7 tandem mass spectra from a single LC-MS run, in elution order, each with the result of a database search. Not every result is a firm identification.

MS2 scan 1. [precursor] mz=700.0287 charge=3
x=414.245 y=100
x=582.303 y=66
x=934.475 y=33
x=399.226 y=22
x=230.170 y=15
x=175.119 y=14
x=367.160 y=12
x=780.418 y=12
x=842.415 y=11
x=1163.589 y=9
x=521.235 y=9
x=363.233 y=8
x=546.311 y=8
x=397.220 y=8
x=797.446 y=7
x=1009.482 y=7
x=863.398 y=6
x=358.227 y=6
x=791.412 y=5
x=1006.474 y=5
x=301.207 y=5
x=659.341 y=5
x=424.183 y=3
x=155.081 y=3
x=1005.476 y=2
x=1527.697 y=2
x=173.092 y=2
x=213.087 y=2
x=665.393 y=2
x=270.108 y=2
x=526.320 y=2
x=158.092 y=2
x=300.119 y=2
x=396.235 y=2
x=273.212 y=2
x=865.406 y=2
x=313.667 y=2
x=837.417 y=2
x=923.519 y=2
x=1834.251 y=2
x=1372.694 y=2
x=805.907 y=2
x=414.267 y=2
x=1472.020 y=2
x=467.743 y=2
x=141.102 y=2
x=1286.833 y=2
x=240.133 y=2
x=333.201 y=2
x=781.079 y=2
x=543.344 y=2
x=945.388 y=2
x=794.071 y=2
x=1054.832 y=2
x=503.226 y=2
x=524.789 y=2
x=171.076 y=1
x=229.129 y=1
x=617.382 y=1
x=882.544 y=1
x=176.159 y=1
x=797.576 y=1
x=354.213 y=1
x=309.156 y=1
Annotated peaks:
y1	175.119
y4	414.245
y6²⁺	313.667
y9	837.417
y10	934.475
y10²⁺	467.743
b1	301.207
b2	358.227
b4	526.320
b6	797.446
b6²⁺	399.226
b9²⁺	524.789
b10	1163.589
b10²⁺	582.303
b12²⁺	659.341
b16²⁺	842.415
y1-NH3	158.092
y2-NH3	229.129
y4-H2O	396.235
y4-NH3	397.220
b5-NH3	665.393
b5-NH3²⁺	333.201
b6-NH3	780.418
a1	273.212
internal GP	155.081
internal DP	213.087
internal PAA	240.133
internal DPG	270.108
internal PGPG	309.156
internal DPGP	367.160
internal PGPDPG	521.235
cleaved tag	230.170
Sequences that fit: {"[TMT6plex]-AGPARDPGPDPGPGPDPAAR at M+1": "confident, 99%"}
Modified residues: a TMT 6/10/11-plex tag on the N-terminus
Observed mass: 2097.064 Da (M+1 peak)

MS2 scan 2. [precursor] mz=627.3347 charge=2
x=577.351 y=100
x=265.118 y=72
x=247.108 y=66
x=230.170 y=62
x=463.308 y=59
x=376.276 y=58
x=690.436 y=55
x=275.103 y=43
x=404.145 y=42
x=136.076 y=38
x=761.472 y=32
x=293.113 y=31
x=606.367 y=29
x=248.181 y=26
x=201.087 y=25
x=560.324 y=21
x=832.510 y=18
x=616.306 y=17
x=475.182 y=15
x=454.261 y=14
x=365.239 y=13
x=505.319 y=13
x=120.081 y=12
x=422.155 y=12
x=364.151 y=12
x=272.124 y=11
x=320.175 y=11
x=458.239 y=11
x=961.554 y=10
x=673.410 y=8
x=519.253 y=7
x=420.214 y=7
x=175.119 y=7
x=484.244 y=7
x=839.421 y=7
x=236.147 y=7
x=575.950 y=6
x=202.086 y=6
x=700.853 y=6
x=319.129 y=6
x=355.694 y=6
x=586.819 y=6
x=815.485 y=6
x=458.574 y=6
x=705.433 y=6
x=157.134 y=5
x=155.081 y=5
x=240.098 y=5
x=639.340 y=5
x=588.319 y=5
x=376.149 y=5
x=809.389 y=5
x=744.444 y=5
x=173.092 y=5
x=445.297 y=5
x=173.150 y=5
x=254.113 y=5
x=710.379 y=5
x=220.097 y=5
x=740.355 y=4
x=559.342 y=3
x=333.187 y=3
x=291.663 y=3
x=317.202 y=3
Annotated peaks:
y1	376.276
y2	463.308
y3	577.351
y4	690.436
y5	761.472
y6	832.510
y7	961.554
b2	293.113
b3	422.155
y2-H2O	445.297
y3-H2O	559.342
y3-NH3	560.324
y4-NH3	673.410
y5-NH3	744.444
y6-NH3	815.485
b2-H2O	275.103
b3-H2O	404.145
b4-H2O	475.182
a2	265.118
internal EA-CO	173.092
internal EA	201.087
internal EAA-H2O	254.113
internal EAA	272.124
internal YEA	364.151
immonium Y	136.076
cleaved tag	230.170
Sequences that fit: {"EYEAALNSK[TMT6plex]": "confident, 99%"}
Modified residues: a TMT 6/10/11-plex tag on K9
Observed mass: 1252.655 Da

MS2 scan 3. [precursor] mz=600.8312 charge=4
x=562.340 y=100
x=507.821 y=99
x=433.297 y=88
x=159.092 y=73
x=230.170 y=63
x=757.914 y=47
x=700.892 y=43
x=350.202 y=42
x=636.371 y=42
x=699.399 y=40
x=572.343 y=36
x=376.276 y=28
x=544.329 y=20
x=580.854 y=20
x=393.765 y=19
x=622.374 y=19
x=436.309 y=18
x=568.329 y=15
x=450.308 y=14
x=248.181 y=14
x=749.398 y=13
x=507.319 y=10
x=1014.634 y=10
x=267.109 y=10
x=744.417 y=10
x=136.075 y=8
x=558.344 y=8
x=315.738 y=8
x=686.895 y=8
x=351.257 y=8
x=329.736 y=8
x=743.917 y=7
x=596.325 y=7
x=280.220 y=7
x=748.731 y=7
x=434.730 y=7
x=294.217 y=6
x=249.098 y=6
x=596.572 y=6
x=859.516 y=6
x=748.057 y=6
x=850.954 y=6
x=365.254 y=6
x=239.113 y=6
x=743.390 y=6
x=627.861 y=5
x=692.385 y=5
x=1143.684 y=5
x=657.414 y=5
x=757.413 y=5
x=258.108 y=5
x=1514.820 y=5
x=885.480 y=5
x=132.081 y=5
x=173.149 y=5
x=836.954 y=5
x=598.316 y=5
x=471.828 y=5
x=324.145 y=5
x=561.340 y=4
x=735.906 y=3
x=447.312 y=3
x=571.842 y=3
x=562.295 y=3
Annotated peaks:
y1	376.276
y2	433.297
y3	562.340
y4	699.399
y4²⁺	350.202
y5	885.480
b1²⁺	294.217
b2²⁺	329.736
b3²⁺	365.254
b4²⁺	393.765
b5²⁺	450.308
b6	1014.634
b6²⁺	507.821
b7	1143.684
b7²⁺	572.343
b8²⁺	636.371
b9²⁺	700.892
b10	1514.820
b10²⁺	757.914
b11²⁺	850.954
y3-H2O	544.329
y5-NH3²⁺	434.730
b8-NH3²⁺	627.861
b9-NH3²⁺	692.385
b10-NH3²⁺	749.398
p-NH3⁴⁺	596.325
internal HE-CO	239.113
internal HE-H2O	249.098
internal EQ	258.108
internal HE	267.109
internal WH	324.145
immonium W	159.092
cleaved tag	230.170
p-NH3⁴⁺ M+1	596.572
Sequences that fit: {"[TMT6plex]-K[TMT6plex]AAGIDEQENWHEGK[TMT6plex] at M+1": "confident, 99%"}
Modified residues: a TMT 6/10/11-plex tag on the N-terminus, a TMT 6/10/11-plex tag on K1 and a TMT 6/10/11-plex tag on K15
Observed mass: 2399.296 Da (M+1 peak)

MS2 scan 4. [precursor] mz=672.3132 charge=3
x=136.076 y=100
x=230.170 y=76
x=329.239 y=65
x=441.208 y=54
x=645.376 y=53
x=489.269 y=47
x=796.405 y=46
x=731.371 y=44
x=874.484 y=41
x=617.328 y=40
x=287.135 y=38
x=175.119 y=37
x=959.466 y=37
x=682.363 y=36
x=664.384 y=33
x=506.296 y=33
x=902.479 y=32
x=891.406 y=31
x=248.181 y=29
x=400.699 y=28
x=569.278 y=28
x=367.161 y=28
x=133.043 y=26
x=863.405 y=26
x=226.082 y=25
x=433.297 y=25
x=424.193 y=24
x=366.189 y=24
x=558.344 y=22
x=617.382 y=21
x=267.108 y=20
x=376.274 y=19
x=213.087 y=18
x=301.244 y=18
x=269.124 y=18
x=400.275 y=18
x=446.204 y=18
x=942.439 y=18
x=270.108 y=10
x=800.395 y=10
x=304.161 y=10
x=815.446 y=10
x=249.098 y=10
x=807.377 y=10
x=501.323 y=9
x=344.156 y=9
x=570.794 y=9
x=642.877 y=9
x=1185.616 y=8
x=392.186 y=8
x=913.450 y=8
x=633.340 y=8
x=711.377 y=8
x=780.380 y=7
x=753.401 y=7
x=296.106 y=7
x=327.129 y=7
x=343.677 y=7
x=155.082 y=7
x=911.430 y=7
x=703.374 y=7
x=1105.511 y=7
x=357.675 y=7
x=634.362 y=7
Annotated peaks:
y1	175.119
y2	304.161
y4	569.278
y5	682.363
y6	796.405
y7	959.466
b1	329.239
b2	489.269
b3	617.328
b4	731.371
b5	891.406
y2-NH3	287.135
y3-NH3	424.193
y7-NH3	942.439
y8-NH3	1105.511
a1	301.244
a4	703.374
a5	863.405
internal HE-H2O	249.098
internal HE	267.108
immonium C(cam)	133.043
immonium Y	136.076
cleaved tag	230.170
Sequences that fit: {"[TMT6plex]-VC[Carbamidomethyl]QNC[Carbamidomethyl]YYNLQHER at M+2": "confident, 99%"}
Modified residues: a TMT 6/10/11-plex tag on the N-terminus, carbamidomethylation on C2 and carbamidomethylation on C5
Observed mass: 2013.918 Da (M+2 peak)

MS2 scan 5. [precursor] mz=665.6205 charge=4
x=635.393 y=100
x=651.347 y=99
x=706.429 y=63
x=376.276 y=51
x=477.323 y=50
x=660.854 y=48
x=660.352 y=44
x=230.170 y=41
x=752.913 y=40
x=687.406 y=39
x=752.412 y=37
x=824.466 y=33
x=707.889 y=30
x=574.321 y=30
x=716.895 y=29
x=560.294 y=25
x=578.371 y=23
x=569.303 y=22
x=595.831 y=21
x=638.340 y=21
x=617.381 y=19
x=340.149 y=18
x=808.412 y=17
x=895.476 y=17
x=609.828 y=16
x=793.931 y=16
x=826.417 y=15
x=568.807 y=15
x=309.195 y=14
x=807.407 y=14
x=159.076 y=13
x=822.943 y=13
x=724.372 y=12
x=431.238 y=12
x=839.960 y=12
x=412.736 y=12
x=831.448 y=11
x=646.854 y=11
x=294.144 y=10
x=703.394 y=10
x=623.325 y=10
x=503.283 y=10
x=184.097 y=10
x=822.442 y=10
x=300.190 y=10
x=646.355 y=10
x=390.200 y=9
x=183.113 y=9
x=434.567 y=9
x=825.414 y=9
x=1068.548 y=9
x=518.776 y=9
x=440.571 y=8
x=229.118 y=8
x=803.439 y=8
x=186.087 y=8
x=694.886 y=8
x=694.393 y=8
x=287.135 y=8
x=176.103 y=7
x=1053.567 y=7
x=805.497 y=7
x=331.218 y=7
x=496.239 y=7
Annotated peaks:
y1	376.276
y2	477.323
y3	578.371
y4	635.393
y5	706.429
y6	805.497
b1	390.200
b2	503.283
b3	574.321
b4	687.406
b5	824.466
b5²⁺	412.736
b7²⁺	518.776
y4-H2O	617.381
y4-H2O²⁺	309.195
y14-NH3²⁺	803.439
internal TGQ	287.135
cleaved tag	230.170
Sequences that fit: {"[TMT6plex]-C[Carbamidomethyl]LAIHPDM[Oxidation]VTIATGQVAGTTK[TMT6plex] at M+1": "fairly confident, 85%", "anything else": "doubtful, 15%"}
Modified residues: a TMT 6/10/11-plex tag on the N-terminus, carbamidomethylation on C1, oxidation on M8 and a TMT 6/10/11-plex tag on K21
Observed mass: 2658.453 Da (M+1 peak)

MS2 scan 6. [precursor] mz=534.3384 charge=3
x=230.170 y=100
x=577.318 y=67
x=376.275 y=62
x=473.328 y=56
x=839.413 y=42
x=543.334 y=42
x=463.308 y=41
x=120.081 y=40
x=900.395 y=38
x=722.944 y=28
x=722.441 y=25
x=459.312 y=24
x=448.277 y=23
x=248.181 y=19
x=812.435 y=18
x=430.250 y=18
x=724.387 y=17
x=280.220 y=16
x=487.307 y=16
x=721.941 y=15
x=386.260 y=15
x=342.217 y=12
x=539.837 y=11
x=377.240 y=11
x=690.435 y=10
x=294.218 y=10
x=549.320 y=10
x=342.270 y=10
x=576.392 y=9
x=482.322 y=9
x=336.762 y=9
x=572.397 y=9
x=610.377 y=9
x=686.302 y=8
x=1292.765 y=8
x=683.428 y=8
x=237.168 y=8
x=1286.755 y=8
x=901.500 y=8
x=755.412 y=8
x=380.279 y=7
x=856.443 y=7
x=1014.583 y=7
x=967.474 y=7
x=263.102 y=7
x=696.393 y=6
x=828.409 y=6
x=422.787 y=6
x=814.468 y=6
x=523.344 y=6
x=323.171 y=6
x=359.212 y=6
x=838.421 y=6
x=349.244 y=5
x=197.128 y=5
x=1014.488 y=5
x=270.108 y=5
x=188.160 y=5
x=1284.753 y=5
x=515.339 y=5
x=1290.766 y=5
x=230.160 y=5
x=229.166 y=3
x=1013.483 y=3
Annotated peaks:
y1	376.275
y2	523.344
y3	610.377
y5	814.468
y6	901.500
y7	1014.583
b1²⁺	294.218
b4²⁺	422.787
b6²⁺	539.837
immonium F	120.081
cleaved tag	230.170
Sequences that fit: {"[TMT6plex]-K[TMT6plex]LSGFSFK[TMT6plex]": "confident, 99%"}
Modified residues: a TMT 6/10/11-plex tag on the N-terminus, a TMT 6/10/11-plex tag on K1 and a TMT 6/10/11-plex tag on K8
Observed mass: 1599.993 Da

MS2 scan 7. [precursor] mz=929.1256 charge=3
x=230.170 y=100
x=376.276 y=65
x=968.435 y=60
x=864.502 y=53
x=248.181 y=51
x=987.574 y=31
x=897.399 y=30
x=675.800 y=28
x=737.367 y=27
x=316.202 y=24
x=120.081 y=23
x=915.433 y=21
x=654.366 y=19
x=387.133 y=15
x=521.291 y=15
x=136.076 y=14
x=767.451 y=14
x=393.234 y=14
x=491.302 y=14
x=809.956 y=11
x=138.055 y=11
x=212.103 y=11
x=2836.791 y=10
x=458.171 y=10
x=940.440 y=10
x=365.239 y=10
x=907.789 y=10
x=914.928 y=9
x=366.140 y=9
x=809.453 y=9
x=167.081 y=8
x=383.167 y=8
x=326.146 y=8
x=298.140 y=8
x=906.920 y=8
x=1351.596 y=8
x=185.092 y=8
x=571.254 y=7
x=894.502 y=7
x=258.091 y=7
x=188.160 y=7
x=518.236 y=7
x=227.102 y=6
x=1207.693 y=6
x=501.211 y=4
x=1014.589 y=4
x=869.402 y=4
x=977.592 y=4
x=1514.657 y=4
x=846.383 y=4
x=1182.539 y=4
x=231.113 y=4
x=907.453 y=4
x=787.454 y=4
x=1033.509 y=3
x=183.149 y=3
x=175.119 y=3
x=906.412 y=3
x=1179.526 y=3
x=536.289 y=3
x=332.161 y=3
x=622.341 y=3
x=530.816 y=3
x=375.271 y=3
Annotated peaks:
y1	376.276
y2	491.302
y3	654.366
y4	767.451
y5	864.502
y6	977.592
b1	393.234
b2	521.291
b3	622.341
b4	737.367
b5	897.399
b6	968.435
b8	1179.526
y8-CH4SO	1207.693
a1	365.239
a5	869.402
a6	940.440
p-CH4SO³⁺	907.453
internal PN	212.103
internal PNN	326.146
internal PNNG	383.167
internal YFM[Oxidation]I	571.254
immonium F	120.081
immonium Y	136.076
cleaved tag	230.170
p-CH4SO³⁺ M+1	907.789
Sequences that fit: {"[TMT6plex]-YQTDC[Carbamidomethyl]APNNGYFM[Oxidation]IPLYDK[TMT6plex] at M+1": "leaning, 75%", "[TMT6plex]-YQTDC[Carbamidomethyl]APNN[Deamidated]GYFM[Oxidation]IPLYDK[TMT6plex]": "doubtful, 10%"}
The extra dalton could be deamidation or an isotope peak.
Observed mass: 2784.355 Da (M+1 peak)

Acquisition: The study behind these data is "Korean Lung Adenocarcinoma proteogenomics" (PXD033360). The sample was sourced from Homo sapiens. Sample details: material: lung tissue; clinical group: never-smoker lung adenocarcinoma without EGFR or ALK alteration; extract: tryptic peptides, high-pH reversed-phase fraction, global proteome; fraction: 11. Peptides were produced with trypsin as the protease. The instrument was Q Exactive, and the fragmentation method was HCD.